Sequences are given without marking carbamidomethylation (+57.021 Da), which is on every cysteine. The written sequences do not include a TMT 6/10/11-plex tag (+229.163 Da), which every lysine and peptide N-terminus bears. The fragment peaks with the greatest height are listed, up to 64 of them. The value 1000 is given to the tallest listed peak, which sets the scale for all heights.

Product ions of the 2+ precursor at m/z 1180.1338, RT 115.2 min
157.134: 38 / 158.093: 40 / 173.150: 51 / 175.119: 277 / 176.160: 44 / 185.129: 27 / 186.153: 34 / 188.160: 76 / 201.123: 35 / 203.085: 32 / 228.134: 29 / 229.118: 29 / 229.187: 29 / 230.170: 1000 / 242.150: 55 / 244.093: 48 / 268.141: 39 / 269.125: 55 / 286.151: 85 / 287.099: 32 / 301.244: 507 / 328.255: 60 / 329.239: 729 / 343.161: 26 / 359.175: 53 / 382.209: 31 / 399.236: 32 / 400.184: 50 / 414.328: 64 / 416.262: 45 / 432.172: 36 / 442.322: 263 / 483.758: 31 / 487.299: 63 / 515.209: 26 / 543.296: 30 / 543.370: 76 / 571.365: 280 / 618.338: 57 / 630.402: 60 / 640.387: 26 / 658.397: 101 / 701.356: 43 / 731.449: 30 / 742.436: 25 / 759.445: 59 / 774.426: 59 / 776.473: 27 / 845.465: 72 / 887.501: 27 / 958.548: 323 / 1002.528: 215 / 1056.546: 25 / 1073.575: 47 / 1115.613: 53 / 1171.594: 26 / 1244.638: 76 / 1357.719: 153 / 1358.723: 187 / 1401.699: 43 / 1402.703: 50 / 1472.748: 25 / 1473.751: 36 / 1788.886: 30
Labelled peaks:
230.17: whole tag
329.24: b1
301.24: a1
958.55: y9
571.37: b3
175.12: y1
442.32: b2
1002.53: b7
1358.72: y13 isotope
1357.72: y13
658.40: b4
286.15: y2-NH3
1244.64: y12
543.37: a3
845.47: y8
414.33: a2
487.30: y4
630.40: a4
759.45: b5
774.43: y7
618.34: y5
242.15: int LQ
359.18: int AGVM
1115.61: b8
400.18: int DLGN
1402.70: b11 isotope
244.09: int QD
1073.58: y10
416.26: y3
1401.70: b11
158.09: y1-NH3
157.13: int LA-CO
1473.75: y14 isotope
432.17: int STQD
201.12: int DL-CO
399.24: y3-NH3
203.09: int MA
287.10: int GND
731.45: a5
1788.89: y17
228.13: int AGV
229.12: int DL
887.50: b6
185.13: int LA
343.16: int NDL
640.39: b4-H2O
1472.75: y14
1056.55: y10-NH3
Call: VIESTQDLGNDLAGVMALQR (99%)
Theoretical neutral mass: 2358.2416 Da; Precursor mass error: +4.8 ppm; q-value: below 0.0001; Protein: Spectrin beta chain, non-erythrocytic 1 (Sptbn1, Q62261); Protein positions: 977-996; Precursor neutral mass: 2358.253 Da; Residues the ladder does not order: G9-N10, G14-V15, L18-Q19

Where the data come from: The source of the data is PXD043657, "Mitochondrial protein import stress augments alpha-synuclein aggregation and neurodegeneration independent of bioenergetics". Sample source (organism): Mus musculus. The sample: material: spinal cord, Triton X-100 insoluble fraction; extract: 0.5% Triton X-100 insoluble fraction. The enzyme used for digestion was trypsin. Measured on Orbitrap Fusion Lumos.